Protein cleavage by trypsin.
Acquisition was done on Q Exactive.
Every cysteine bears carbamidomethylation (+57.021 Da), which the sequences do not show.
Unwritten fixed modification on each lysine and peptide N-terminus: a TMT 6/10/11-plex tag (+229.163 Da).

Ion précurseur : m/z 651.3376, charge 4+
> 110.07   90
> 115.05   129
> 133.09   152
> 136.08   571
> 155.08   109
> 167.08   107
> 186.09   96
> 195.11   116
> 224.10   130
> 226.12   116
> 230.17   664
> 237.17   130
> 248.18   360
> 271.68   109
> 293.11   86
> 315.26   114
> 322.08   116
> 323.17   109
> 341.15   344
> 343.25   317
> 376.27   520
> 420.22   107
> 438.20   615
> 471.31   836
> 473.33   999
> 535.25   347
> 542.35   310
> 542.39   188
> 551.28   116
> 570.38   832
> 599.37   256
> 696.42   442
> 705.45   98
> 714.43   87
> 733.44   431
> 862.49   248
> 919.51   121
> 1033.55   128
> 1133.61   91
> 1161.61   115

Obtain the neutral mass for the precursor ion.
With 1.00728 as the proton mass, (m/z − 1.00728) × 4 = 2601.321 Da.

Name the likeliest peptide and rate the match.
LQVYEGGGQPPPQDLPGS(+79.97)PK [high]

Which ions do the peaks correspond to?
{"473.33": "y2", "471.31": "b2", "570.38": "b3", "230.17": "cleaved tag", "438.20": "internal-PPQD", "136.08": "imm. Y", "376.27": "y1", "696.42": "y5-98", "733.44": "b4", "535.25": "internal-PPPQD", "341.15": "internal-PQD", "343.25": "b1", "542.35": "y3-98", "599.37": "y4-98", "862.49": "b5", "542.39": "a3", "237.17": "y2^2", "115.05": "internal-GG", "1033.55": "b8", "919.51": "b6", "226.12": "internal-QP", "322.08": "internal-PGS(+79.97)", "195.11": "internal-PP", "551.28": "internal-PPQDL", "1161.61": "b9", "315.26": "a1", "271.68": "y3-98^2", "323.17": "internal-QPP", "155.08": "internal-PG", "420.22": "internal-QPPP", "705.45": "a4", "186.09": "internal-GQ", "1133.61": "a9", "293.11": "internal-YE"}